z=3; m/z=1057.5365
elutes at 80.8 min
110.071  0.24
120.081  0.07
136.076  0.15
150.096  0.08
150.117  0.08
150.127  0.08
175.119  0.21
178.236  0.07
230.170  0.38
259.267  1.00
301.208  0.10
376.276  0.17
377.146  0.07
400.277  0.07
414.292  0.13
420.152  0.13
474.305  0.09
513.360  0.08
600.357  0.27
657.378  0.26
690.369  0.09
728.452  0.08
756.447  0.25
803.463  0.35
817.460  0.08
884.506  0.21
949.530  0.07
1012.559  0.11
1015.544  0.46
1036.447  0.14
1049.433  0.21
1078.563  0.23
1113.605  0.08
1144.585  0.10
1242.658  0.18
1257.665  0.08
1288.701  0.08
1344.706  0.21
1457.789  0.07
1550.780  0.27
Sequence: (tmt)-AIADGVQQTEHGNYLSLEPDISESIVR
Confidence in the match: probable, 90%
PTMs: a TMT 6/10/11-plex tag on the N-terminus
Calculated monoisotopic mass: 3169.6094 Da
Precursor error: -6.9 ppm
Cleavages seen: 18 of 26
From protein: Flagellar biosynthesis protein FlhA (flhA, P35620)
Organism: Bacillus subtilis
Neutral mass: 3169.588 Da
Peak identities: 1015.544 is y9+; 230.170 is tag ion; 803.463 is y7+; 600.357 is b4+; 1550.780 is b13+; 657.378 is b5+; 756.447 is b6+; 110.071 is Imm-H; 1344.706 is y12+; 175.119 is y1+; 884.506 is b7+; 1242.658 is b10+; 136.076 is Imm-Y; 414.292 is b2+; 1012.559 is b8+; 1144.585 is y10+; 301.208 is b1+; 474.305 is y4+; 1113.605 is b9+; 728.452 is a6+; 1257.665 is y11+; 1457.789 is y13+

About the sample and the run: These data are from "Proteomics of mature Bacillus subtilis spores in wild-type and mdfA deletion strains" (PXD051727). Sample organism: Bacillus subtilis PY79. Sample conditions: strain: PY79; material: mature spores; extract: high pH reversed-phase peptide fraction; fraction: 2. The sample was digested using trypsin. Measured on Orbitrap Fusion.